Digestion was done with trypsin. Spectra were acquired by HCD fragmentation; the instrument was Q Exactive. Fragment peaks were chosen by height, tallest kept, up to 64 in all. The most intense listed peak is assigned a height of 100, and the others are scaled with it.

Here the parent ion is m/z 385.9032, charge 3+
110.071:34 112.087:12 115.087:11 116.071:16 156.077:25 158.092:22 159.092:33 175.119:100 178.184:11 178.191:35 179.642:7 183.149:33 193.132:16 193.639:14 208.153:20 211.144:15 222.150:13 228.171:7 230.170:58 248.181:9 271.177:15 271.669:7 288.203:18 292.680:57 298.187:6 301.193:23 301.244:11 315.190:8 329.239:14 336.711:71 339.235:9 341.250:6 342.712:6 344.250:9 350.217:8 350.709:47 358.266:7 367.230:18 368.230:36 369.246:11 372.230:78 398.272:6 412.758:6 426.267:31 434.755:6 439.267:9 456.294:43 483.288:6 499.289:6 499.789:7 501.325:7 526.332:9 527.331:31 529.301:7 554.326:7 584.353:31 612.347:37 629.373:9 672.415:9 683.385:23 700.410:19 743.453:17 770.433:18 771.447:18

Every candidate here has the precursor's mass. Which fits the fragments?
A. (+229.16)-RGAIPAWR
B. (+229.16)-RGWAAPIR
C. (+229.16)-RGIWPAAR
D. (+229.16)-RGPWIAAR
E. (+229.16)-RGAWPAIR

Answer: B
Number of matched b and y ions: 4 for A, 14 for B, 4 for C, 4 for D and 9 for E.

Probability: 99%
Fragment annotation: 112.09 Imm-R-NH3, 158.09 y1-NH3+, 159.09 Imm-W, 175.12 y1+, 183.15 int. PI-CO, 193.13 y3++, 193.64 b1++, 211.14 int. PI, 222.15 b2++, 230.17 cleaved tag, 271.18 y2-NH3+, 288.20 y2+, 315.19 b3++, 350.71 b4++, 368.23 y3-NH3+, 426.27 b2-NH3+, 434.76 b6++, 439.27 y4-NH3+, 456.29 y4+, 527.33 y5+, 612.35 b3-NH3+, 629.37 b3+, 672.42 a4+, 683.39 b4-NH3+, 700.41 b4+, 743.45 a5+, 770.43 y7+, 771.45 b5+